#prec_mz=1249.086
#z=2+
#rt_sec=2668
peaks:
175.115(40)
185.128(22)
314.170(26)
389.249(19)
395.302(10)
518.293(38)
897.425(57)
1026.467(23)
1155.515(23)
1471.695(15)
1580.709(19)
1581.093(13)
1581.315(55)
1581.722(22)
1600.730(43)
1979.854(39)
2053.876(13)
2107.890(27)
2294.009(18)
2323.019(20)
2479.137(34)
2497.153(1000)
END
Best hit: ALEISEQESAQREESYEETIR
Conf.: very likely, 90%
Modifications: none
Formula: C103H165N29O43
Monoisotopic mass: 2496.1616 Da
Share of listed intensity explained: 90%
Bonds covered: 8 of 20
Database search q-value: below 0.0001
Precursor neutral mass: 2496.157 Da
Order not shown by the fragments: A1-L2, I4-R12, S15-E17, T19-I20
Peak identities:
175.115 y1
185.128 b2
314.170 b3
389.249 y3
518.293 y4
897.425 y7
1026.467 y8
1155.515 y9
1471.695 b13
1580.709 y13-NH3
1581.722 y13-NH3 iso1
1600.730 b14
1979.854 b17
2053.876 y17-NH3
2323.019 b20
2497.153 parent

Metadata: Sampled organism(s): Schistosoma mansoni. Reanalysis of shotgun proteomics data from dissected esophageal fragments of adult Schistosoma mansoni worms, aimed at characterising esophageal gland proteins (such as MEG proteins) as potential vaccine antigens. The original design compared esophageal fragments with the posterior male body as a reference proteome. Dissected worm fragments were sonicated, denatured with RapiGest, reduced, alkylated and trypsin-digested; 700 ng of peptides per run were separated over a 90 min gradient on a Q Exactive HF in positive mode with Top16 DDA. Sample conditions: material: esophageal fragment of adult worm; time: adult, 45 days after mouse infection. The peptides come from proteins digested with trypsin. Tandem mass spectra were obtained on Q Exactive HF.